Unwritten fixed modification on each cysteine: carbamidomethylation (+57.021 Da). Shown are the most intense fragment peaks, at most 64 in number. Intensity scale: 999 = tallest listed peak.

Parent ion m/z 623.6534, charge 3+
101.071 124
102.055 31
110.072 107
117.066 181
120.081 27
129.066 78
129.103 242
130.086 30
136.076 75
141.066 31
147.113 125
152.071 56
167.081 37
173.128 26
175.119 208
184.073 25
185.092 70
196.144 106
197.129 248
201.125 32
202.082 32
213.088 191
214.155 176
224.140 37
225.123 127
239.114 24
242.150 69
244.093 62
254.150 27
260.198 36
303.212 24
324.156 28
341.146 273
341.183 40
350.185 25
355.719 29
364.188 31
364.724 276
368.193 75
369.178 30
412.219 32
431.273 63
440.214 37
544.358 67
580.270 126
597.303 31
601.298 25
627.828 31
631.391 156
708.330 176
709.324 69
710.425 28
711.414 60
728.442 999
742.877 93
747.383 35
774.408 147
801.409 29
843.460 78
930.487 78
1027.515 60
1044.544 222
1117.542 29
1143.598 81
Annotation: 175.12 -> y1 +R, 303.21 -> y2 +K, 431.27 -> y3 +Q, 544.36 -> y4 +L, 631.39 -> y5 +S, 728.44 -> y6 +P, 364.72 -> y6++, 843.46 -> y7 +D, 1044.54 -> y9 +NS, 242.15 -> b2 +QL, 710.43 -> y6-H2O, 711.41 -> y6-NH3, 355.72 -> y6-H2O++, 1027.52 -> y9-NH3, 627.83 -> y11-NH3++, 224.14 -> b2-H2O, 225.12 -> b2-NH3, 368.19 -> b4-H2O, 369.18 -> b4-NH3, 580.27 -> b6-H2O, 708.33 -> b7-H2O, 709.32 -> b7-NH3, 101.07 -> a1, 214.16 -> a2, 167.08 -> int. SP-H2O, 173.13 -> int. SL-CO, 184.07 -> int. NS-H2O, 185.09 -> int. SP, 201.13 -> int. SL, 202.08 -> int. NS, 213.09 -> int. PD, 244.09 -> int. DQ, 341.15 -> int. PDQ, 440.21 -> int. PDQV
Best candidate: QLGSPDQVNSDPSLQKR
Confidence in the match: 0.99
Modified residues: none | Elemental formula: C77H129N25O29 | Calculated mass: 1867.9388 Da | Error: -0.2 ppm | Intensity explained: 66% | Backbone bonds with an ion: 9 of 16 | From protein: Coatomer subunit alpha (NCU10066, Q7S028) | Residues: 1070-1086 | Protein's organism: Neurospora crassa | Observed mass: 1867.938 Da | Residues whose order the peaks leave open: Q1-L2, G3-V8, N9-S10

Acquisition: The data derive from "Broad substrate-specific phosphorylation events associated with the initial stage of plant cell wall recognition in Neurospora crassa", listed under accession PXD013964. The sample comes from Neurospora crassa. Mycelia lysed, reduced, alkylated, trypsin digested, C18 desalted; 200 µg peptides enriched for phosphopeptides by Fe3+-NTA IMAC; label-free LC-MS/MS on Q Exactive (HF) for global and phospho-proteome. Digestion enzyme: trypsin.